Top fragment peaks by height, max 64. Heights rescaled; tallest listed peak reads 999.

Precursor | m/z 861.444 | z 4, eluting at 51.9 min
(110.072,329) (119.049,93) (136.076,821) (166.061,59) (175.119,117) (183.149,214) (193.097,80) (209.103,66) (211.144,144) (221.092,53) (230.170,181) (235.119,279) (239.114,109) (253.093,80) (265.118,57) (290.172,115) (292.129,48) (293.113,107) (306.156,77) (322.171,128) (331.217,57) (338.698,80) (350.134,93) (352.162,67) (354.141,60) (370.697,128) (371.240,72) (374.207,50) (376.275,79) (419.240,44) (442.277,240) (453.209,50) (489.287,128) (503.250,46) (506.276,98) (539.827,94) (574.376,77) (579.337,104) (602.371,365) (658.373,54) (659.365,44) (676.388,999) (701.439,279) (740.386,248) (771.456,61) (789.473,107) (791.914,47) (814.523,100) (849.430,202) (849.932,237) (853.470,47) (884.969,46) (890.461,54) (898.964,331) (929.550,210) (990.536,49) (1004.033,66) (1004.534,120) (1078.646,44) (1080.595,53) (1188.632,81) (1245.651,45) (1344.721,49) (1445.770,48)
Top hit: (tmt)-TTGIVLDSGDGVTHN(deam)VPIYEGYALPHAIM(ox)R [0.90]
Modifications: a TMT 6/10/11-plex tag on the N-terminus, deamidation on N15 and oxidation on M29; Calculated mass: 3441.7441 Da; Measured neutral mass: 3441.747 Da; Order not fixed by the main ion series: T2-G3, S8-D10, P17-I18, Y19-A23, A27-M29
Peak assignments: 175.12 y1 | 506.28 y4 | 322.17 y5++ | 740.39 y6 | 370.70 y6++ | 853.47 y7 | 331.22 b1 | 489.29 b3 | 602.37 b4 | 701.44 b5 | 814.52 b6 | 929.55 b7 | 1188.63 b10 | 1245.65 b11 | 1344.72 b12 | 1445.77 b13 | 791.91 b14++ | 849.43 b15++ | 898.96 b16++ | 1004.03 b18++ | 371.24 y3-CH4SO | 442.28 y4-CH4SO | 579.34 y5-CH4SO | 290.17 y5-CH4SO++ | 676.39 y6-CH4SO | 338.70 y6-CH4SO++ | 789.47 y7-CH4SO | 1080.60 y10-CH4SO | 574.38 a4 | 183.15 int(PI-CO) | 193.10 int(GY-CO) | 209.10 int(HA) | 211.14 int(PI) | 221.09 int(GY) | 235.12 int(PH) | 239.11 int(TH) | 253.09 int(HN(deam)) | 265.12 int(YE-CO) | 292.13 int(GYA) | 293.11 int(YE) | 306.16 int(PHA) | 350.13 int(YEG) | 352.16 int(HN(deam)V) | 354.14 int(THN(deam)) | 374.21 int(PIY) | 419.24 int(ALPH) | 453.21 int(VTHN(deam)) | 503.25 int(PIYE) | 110.07 immonium H | 136.08 immonium Y | 230.17 whole tag | 849.93 b15++ M+1 | 1004.53 b18++ M+1

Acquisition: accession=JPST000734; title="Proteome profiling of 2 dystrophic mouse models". Sample from Mus musculus. The sample: strain: C57BL/6 background; material: tibialis anterior muscle; health: mixed: healthy and Duchenne muscular dystrophy models; multiplexed genotypes: wild type, mdx, mdx52 (3 mice each); fraction: IEF fraction 53. enzyme=trypsin. The instrument was Q Exactive, and the fragmentation method was HCD.